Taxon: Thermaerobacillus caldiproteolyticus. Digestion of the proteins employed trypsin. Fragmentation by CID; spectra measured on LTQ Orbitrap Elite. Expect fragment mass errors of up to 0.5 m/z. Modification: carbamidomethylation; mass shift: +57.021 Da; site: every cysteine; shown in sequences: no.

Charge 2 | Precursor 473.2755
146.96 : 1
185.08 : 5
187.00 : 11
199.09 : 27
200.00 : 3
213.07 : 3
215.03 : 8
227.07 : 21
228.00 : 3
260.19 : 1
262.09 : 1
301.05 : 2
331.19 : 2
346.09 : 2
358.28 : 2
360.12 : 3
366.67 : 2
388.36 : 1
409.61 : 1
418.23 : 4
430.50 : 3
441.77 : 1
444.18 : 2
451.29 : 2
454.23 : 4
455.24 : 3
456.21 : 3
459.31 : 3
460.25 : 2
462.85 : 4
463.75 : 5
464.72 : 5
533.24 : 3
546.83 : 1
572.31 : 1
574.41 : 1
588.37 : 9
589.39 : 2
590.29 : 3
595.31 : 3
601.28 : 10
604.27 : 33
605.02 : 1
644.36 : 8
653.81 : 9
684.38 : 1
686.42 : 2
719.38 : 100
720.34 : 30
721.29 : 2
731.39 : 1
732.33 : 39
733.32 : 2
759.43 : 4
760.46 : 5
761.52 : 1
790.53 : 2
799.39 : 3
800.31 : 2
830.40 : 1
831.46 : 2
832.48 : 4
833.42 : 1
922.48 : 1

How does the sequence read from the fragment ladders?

A neutral mass of 944.536 Da follows from the precursor at m/z 473.2755 with charge 2+.

Take water plus a proton (19.018) as the start and read the y series from the C-terminus:
y(n) 588.37: +569.35 = a gap that this step does not resolve
y(n) 719.38: +131.01 = M
y(n) 832.48: +113.10 = L/I
Spacing between the final y ion and MH+: 113.06 = L/I

The b ladder begins at 1.007 (a proton) and is read from the N-terminus:
b2 227.07: +226.06 = a gap that fits E + P, or L/I + L/I (order open)
b(n) 686.42: +459.35 = a gap that this step does not resolve
b(n) 799.39: +112.97 = L/I
Step from the final b ion to the whole peptide (MH+ - H2O): 128.14 = K/Q

Joining the ladders at b 686.42 and y 588.37: 328.24 = a gap that this step does not resolve

What the steps support is LLM[328.24]L(K/Q); they leave the rest open. Mass does not tell L from I, so L stands for either.

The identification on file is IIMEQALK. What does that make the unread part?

Gap 328.24 -> EQA (328.138)
The whole peptide comes to 944.536 Da, against 944.536 measured.

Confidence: almost certain, 99%
Explained peaks:
- 588.37: y5
- 719.38: y6
- 832.48: y7
- 227.07: b2
- 686.42: b6
- 799.39: b7
- 199.09: a2
- 589.39: y5 13C
- 720.34: y6 13C
- 833.42: y7 13C